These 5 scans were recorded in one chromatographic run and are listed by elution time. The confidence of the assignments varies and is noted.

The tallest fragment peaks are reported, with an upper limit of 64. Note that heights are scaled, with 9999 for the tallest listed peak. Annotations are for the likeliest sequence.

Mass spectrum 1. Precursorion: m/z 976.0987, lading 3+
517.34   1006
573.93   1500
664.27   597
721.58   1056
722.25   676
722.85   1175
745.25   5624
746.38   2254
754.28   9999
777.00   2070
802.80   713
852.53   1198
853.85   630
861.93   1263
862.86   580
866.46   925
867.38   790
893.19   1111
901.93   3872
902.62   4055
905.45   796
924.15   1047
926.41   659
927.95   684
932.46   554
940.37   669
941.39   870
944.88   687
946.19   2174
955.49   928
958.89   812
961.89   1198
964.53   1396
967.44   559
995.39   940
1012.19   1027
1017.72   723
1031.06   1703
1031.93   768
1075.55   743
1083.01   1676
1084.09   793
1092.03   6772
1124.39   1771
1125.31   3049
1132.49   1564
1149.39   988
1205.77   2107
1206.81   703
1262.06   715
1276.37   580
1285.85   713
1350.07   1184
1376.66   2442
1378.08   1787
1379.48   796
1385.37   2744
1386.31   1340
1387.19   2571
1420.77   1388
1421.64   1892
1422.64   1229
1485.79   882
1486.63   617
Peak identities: [(664.27, "y3 +C(+57.02)QK(+229.16)"), (866.46, "y5 +MA"), (573.93, "y7²⁺ +EE(+21.98)"), (861.93, "y13²⁺"), (926.41, "y14²⁺ +E"), (1149.39, "y18²⁺"), (1205.77, "y19²⁺ +L"), (517.34, "b3 +(+229.16)-GTE"), (905.45, "b6 +LDC(+57.02)"), (1075.55, "b8 +GI"), (1420.77, "b11 +ETD"), (955.49, "b16²⁺"), (1031.06, "b17²⁺ +E(+21.98)"), (745.25, "b5 or b12-H2O²⁺"), (754.28, "b12²⁺ or y11²⁺")]
Match: (+229.16)-GTELDC(+57.02)GIETDSGTDEEMAC(+57.02)QK(+229.16), carrying a sodium ion in place of a proton (+21.982 Da) at an undetermined site (prob. 90%)

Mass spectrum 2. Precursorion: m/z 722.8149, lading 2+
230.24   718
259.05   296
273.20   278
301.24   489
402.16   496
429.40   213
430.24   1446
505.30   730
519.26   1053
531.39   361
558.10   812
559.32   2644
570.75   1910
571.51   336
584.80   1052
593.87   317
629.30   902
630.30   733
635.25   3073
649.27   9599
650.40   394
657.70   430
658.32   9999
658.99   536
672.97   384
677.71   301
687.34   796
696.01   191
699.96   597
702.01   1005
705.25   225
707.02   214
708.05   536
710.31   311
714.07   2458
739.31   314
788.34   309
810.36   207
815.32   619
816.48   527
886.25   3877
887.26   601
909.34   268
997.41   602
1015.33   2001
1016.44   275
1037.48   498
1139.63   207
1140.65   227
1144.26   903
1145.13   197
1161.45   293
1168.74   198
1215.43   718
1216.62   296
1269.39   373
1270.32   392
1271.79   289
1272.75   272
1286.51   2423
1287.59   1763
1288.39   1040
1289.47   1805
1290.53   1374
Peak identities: no assignments
Match: no confident match

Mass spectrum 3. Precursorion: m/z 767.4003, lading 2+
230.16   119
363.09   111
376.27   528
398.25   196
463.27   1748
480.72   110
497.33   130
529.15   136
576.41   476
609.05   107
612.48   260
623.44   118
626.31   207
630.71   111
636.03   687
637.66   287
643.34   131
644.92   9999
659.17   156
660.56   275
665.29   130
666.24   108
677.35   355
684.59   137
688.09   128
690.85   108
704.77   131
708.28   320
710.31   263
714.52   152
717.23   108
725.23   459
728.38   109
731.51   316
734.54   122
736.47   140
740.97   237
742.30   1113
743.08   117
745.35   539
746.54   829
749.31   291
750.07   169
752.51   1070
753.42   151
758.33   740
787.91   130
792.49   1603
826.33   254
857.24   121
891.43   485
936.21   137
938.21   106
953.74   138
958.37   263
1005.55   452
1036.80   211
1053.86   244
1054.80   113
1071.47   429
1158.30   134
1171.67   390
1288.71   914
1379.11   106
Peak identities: [(376.27, "y1 +K(+229.16)"), (463.27, "y2 +S"), (576.41, "y3 +L"), (677.35, "y4 +T"), (792.49, "y5 +D"), (891.43, "y6 +V"), (1005.55, "y7 +N"), (1288.71, "y9 +PW"), (644.92, "y9²⁺"), (710.31, "y10²⁺ +M"), (742.30, "b6"), (958.37, "b8 +DT"), (1071.47, "b9 +L"), (626.31, "b5-NH3"), (725.23, "b6-NH3"), (758.33, "parent-H2O²⁺")]
Match: NMPWNVDTLSK(+229.16) (prob. 99%)

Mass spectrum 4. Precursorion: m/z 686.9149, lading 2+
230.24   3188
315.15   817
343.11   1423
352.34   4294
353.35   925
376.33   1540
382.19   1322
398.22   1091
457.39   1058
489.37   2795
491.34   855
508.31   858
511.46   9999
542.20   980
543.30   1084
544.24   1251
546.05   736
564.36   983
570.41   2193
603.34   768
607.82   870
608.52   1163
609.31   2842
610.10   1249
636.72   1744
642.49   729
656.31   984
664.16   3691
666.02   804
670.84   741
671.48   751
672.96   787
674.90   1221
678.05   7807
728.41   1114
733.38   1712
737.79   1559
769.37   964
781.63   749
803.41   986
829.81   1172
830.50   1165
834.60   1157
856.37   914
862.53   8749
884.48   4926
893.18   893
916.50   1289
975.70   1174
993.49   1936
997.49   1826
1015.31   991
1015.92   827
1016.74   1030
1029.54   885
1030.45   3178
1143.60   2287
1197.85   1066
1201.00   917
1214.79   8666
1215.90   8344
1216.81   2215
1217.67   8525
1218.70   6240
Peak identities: [(376.33, "y1 +K(+229.16)"), (489.37, "y2 +L"), (803.41, "y4 +YE(+21.98)"), (916.50, "y5 +L"), (1030.45, "y6 +N"), (343.11, "b1 +(+229.16)-L"), (457.39, "b2 +N"), (570.41, "b3 +L"), (733.38, "b4 +Y"), (884.48, "b5 +E(+21.98)"), (997.49, "b6 +L"), (315.15, "a1"), (678.05, "parent-H2O²⁺")]
Match: (+229.16)-LNLYELK(+229.16) + a sodium ion in place of a proton (+21.982 Da) (site open) (prob. 90%)

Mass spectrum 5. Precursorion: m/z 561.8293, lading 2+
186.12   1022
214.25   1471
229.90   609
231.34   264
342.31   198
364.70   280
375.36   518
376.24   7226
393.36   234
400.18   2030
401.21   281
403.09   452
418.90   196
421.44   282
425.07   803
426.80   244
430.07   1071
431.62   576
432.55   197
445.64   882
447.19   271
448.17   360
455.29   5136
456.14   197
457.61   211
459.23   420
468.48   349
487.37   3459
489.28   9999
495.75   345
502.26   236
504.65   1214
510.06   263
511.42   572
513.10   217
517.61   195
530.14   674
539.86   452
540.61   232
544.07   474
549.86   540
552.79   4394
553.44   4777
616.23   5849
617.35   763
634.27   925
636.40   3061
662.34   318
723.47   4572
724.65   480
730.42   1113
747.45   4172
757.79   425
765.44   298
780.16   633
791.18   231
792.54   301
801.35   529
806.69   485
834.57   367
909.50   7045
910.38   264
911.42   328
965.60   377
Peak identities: [(376.24, "y1 +K(+229.16)"), (489.28, "y2 +L"), (636.40, "y3 +F"), (723.47, "y4 +S"), (909.50, "y5 +W"), (455.29, "y5²⁺"), (504.65, "y6²⁺ +V"), (214.25, "b2 +NV"), (400.18, "b3 +W"), (634.27, "b5 +SF"), (747.45, "b6 +L"), (616.23, "b5-H2O"), (730.42, "b6-NH3"), (186.12, "a2"), (459.23, "a4"), (552.79, "parent-H2O²⁺"), (401.21, "b3 iso1"), (724.65, "y4 iso1"), (910.38, "y5 iso1")]
Match: NVWSFLK(+229.16) (prob. 99%)

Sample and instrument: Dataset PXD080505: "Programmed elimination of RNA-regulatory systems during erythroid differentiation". Species listed for the study: Homo sapiens and Mus musculus. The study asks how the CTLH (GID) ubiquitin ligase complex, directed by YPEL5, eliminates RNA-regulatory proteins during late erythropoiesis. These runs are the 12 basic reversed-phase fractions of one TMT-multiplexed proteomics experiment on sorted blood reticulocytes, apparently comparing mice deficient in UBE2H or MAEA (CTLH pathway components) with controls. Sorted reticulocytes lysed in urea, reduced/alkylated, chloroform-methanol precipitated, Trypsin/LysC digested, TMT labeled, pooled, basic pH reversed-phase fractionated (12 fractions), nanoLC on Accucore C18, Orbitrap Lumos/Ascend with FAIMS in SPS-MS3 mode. Sample conditions: material: sorted blood reticulocytes; method: TMT multiplexed, SPS-MS3 with FAIMS; fraction: BPRP fraction 04. For digestion, trypsin was used. Fragmentation mode: CID. Fragment tolerance: 0.5 m/z.